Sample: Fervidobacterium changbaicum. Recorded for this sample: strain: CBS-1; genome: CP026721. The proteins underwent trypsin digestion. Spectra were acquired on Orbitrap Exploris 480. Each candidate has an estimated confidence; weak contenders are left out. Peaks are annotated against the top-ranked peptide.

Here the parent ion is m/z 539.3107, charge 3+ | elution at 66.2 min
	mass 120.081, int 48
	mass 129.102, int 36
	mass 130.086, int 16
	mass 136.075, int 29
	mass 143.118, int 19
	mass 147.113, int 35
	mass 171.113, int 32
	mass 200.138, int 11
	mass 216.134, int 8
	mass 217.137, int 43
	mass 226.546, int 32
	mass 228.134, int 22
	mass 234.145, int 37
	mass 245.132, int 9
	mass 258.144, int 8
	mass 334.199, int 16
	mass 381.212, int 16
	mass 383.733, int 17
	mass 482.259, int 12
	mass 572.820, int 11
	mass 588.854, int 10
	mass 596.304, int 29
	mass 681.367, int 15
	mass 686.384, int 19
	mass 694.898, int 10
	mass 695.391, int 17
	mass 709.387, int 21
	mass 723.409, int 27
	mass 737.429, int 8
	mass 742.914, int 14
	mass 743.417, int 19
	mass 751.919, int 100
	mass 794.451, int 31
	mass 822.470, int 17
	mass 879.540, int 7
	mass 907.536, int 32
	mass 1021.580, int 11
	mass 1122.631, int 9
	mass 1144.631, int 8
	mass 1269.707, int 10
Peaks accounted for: 147.113 (y1 +K), 234.145 (y2 +S), 381.212 (y3 +F), 482.259 (y4 +T), 709.387 (y6 +LN), 822.470 (y7 +L), 588.854 (y10++ +RVV), 694.898 (y12++ +PD), 723.409 (y13++ +G), 751.919 (y14++ +G), 171.113 (b2 +LG), 228.134 (b3 +G), 794.451 (b8), 907.536 (b9 +L), 129.102 (y1-H2O), 130.086 (y1-NH3), 216.134 (y2-H2O), 686.384 (y12-NH3++), 742.914 (y14-H2O++), 143.118 (a2), 200.138 (a3), 879.540 (a9), 120.081 (imm(F)), 743.417 (y14-H2O++ 13C)
What it could be:
1. LGGPDRVVLLNTFSK: 0.99
Chemical formula: C73H122N20O21
Monoisotopic mass: 1614.9093 Da
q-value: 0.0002
Source protein: PLP-dependent aminotransferase family protein (CBS1_01045, A0ABX5QUP2)
Protein positions: 232-246
Protein's organism: Fervidobacterium changbaicum
Order not shown by the fragments: P4-D5, R6-V8, L10-N11